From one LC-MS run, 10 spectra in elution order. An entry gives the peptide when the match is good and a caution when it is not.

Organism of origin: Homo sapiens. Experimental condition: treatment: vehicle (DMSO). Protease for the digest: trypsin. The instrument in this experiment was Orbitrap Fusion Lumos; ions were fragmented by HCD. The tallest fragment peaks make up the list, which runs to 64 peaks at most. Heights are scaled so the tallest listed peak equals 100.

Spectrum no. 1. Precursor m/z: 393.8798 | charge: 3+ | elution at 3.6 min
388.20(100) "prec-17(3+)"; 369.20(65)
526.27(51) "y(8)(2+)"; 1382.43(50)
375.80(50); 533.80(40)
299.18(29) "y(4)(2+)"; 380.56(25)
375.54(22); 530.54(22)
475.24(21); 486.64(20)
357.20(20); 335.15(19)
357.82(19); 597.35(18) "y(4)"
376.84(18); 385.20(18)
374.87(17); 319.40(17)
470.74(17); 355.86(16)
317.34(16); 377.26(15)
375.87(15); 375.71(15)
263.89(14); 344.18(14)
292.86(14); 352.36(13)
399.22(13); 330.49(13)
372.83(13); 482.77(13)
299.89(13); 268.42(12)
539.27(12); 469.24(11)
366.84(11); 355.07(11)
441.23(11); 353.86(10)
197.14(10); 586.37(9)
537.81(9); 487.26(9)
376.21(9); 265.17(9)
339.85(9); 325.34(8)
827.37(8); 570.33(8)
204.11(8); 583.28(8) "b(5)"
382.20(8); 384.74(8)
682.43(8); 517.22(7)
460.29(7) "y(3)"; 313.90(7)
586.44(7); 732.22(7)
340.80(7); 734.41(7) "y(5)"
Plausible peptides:
- KTESHHKAK[GG] (prob. 55%)
- KTESHHK[GG]AK (prob. 40%)
The fragments leave the site open.

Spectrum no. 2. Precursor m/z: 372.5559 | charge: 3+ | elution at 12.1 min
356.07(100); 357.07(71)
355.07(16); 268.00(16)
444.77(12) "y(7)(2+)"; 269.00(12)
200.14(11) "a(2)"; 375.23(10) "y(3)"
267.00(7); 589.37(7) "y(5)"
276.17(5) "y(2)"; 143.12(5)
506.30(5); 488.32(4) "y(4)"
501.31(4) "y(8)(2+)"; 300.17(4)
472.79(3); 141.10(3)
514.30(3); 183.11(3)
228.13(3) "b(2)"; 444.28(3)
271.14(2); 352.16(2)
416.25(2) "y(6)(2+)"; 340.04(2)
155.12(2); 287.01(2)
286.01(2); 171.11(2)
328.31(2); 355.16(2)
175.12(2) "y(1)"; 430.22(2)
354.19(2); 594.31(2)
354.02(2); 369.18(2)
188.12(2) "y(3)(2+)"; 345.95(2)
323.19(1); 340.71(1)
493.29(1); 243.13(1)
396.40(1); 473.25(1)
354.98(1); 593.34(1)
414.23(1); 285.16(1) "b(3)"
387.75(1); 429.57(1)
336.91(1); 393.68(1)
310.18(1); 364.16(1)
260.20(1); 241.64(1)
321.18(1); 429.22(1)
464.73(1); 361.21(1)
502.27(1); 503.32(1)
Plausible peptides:
- NIGK[GG]TLVTR (prob. 99%)

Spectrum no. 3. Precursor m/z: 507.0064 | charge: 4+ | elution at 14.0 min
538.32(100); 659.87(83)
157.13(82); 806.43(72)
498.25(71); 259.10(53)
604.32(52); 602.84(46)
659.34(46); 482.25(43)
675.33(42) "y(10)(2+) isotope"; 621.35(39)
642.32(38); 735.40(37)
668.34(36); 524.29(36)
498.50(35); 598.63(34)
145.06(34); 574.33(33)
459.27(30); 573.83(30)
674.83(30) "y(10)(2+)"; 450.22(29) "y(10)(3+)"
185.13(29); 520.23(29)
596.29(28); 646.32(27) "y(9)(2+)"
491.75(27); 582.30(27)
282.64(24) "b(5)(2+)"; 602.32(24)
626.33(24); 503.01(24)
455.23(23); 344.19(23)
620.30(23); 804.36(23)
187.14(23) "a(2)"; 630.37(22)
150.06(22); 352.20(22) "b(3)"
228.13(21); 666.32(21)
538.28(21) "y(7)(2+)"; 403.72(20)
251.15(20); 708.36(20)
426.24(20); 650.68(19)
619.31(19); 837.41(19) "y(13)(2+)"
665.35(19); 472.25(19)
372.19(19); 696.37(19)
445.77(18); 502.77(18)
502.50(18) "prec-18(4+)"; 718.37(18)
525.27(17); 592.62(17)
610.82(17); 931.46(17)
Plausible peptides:
- TLHPDLGTDKDKEQWK[GG] (prob. 30%)
- TLHPDLGTDKDK[GG]EQWK (prob. 30%)
- TLHPDLGTDK[GG]DKEQWK (prob. 25%)
The fragments leave the site open.

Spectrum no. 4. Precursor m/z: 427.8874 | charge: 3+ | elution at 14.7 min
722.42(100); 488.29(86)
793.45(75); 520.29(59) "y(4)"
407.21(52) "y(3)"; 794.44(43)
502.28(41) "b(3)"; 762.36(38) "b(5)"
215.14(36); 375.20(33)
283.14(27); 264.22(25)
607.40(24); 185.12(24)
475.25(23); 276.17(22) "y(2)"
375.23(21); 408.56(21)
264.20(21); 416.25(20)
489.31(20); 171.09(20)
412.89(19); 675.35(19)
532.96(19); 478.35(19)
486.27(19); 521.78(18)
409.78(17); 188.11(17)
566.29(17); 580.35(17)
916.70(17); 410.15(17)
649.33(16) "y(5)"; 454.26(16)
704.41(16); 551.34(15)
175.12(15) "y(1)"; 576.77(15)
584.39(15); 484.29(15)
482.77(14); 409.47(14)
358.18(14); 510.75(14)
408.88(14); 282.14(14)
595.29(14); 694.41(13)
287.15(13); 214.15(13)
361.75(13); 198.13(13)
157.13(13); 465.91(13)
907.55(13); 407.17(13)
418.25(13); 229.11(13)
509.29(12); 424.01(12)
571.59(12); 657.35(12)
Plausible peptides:
- K[GG]KMMEIMTR (prob. 65%)
- KK[GG]MMEIMTR (prob. 30%)
The fragments leave the site open.

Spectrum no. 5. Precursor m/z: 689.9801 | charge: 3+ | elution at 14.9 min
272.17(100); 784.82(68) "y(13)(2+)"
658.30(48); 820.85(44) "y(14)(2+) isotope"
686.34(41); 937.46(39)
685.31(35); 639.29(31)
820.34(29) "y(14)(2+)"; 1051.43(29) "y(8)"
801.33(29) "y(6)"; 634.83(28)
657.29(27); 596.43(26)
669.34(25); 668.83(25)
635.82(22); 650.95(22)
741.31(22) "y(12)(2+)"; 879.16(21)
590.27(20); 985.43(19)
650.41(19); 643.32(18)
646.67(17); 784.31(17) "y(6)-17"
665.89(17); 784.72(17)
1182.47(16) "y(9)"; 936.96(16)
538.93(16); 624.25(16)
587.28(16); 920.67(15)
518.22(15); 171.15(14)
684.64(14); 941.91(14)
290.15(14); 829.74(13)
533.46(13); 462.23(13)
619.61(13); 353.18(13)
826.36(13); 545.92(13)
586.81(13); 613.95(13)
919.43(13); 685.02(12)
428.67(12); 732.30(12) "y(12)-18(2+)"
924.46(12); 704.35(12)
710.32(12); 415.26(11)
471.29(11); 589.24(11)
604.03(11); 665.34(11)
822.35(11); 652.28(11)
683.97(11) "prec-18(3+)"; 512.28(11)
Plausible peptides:
- VSK[GG]ASADLMSYC[Carbamidomethyl]EEHAR (prob. 90%)

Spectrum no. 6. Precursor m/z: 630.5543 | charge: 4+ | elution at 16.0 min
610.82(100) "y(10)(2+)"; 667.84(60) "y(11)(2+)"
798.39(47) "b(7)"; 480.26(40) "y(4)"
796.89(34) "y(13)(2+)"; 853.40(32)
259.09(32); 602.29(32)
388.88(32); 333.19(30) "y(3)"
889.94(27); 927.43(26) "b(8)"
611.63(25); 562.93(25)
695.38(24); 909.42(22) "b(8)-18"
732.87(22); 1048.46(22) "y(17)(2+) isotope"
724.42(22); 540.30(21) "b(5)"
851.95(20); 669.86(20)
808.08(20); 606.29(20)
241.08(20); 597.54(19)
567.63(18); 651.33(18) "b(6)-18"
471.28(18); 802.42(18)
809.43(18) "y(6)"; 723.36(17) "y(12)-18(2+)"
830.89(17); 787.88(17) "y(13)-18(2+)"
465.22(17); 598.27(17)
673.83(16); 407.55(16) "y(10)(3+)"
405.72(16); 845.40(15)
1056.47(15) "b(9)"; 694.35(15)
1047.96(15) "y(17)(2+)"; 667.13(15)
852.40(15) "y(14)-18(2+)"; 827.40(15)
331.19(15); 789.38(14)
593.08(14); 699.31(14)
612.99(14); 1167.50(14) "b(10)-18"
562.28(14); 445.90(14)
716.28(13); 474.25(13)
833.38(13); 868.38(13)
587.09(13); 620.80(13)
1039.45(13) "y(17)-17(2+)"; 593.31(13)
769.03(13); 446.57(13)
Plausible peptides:
- TPLLDEEEEENPDKASK[GG]FGTR (prob. 70%)
- TPLLDEEEEENPDK[GG]ASKFGTR (prob. 25%)
The fragments leave the site open.

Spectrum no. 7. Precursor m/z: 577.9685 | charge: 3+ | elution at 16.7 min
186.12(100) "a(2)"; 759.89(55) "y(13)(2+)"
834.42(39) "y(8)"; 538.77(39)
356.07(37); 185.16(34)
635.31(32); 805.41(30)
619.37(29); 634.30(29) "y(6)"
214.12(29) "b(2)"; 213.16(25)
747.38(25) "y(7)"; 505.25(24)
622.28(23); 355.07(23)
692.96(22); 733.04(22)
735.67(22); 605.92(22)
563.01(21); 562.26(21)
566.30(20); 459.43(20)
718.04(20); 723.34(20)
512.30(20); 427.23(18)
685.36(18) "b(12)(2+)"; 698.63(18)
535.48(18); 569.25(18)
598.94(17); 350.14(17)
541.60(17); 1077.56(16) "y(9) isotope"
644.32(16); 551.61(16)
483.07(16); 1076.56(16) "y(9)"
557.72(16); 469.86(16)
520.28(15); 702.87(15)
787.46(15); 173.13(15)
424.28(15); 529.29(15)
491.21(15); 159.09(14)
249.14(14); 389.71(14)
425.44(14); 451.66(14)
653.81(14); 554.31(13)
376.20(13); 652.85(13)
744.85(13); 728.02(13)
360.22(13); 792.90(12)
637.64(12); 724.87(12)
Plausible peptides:
- NVTNNLK[GG]SLEAASEK (prob. 90%)

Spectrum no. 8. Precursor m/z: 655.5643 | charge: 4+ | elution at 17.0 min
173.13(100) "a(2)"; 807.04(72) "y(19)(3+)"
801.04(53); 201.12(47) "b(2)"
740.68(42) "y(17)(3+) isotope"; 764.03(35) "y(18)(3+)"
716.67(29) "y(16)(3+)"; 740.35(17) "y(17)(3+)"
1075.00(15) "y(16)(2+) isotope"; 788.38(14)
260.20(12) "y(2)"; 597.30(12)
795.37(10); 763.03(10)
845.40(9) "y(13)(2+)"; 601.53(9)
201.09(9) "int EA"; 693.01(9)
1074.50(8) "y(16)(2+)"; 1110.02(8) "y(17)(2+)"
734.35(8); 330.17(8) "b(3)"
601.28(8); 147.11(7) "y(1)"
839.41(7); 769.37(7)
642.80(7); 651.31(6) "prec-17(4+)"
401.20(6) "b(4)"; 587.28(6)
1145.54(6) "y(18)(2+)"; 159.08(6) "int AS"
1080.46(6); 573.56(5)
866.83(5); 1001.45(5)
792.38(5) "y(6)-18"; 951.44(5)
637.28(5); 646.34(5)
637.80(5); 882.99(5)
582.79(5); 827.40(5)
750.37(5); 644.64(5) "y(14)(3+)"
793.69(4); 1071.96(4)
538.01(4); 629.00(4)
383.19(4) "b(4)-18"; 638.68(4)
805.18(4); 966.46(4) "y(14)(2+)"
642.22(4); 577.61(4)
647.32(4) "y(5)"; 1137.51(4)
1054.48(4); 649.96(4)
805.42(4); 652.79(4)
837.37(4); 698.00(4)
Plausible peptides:
- SLEAASEK[GG]YSEKEDKYEEEIK (prob. 70%)
- SLEAASEKYSEKEDK[GG]YEEEIK (prob. 15%)
The fragments leave the site open.

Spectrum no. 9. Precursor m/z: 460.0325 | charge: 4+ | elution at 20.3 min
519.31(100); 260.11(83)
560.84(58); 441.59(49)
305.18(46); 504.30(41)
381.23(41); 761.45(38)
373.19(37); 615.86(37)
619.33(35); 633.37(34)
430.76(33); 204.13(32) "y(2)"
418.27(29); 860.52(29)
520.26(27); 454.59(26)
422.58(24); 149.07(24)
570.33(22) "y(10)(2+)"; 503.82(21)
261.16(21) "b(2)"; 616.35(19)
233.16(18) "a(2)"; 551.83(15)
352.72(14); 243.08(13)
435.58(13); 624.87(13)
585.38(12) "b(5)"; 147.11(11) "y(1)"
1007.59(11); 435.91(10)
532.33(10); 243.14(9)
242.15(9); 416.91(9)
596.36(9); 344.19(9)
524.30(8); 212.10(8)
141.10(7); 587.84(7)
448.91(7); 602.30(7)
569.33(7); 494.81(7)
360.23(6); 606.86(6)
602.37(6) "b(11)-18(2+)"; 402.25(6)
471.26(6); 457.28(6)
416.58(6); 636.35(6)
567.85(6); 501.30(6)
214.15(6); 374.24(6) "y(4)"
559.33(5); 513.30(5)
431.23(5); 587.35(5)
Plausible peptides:
- FLKPVIPNIQAK[GG]GLGK (prob. 75%)
- FLK[GG]PVIPNIQAKGLGK (prob. 15%)
The fragments leave the site open.

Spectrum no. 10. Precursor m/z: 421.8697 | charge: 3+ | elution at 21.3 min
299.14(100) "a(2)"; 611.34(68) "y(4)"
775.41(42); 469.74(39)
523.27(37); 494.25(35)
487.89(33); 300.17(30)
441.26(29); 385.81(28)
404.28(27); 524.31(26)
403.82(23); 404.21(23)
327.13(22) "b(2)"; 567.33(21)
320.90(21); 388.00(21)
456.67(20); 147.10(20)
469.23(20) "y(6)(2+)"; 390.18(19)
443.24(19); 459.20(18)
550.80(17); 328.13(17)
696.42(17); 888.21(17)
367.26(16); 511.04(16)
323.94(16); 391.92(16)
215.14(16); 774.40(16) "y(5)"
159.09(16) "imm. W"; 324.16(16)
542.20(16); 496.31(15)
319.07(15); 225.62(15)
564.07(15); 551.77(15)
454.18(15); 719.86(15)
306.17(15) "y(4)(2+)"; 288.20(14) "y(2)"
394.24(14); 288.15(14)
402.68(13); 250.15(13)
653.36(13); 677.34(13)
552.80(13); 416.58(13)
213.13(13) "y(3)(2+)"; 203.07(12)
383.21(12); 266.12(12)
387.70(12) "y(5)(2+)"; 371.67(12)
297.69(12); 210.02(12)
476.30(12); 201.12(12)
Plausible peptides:
- YYYYWHLR (prob. 99%)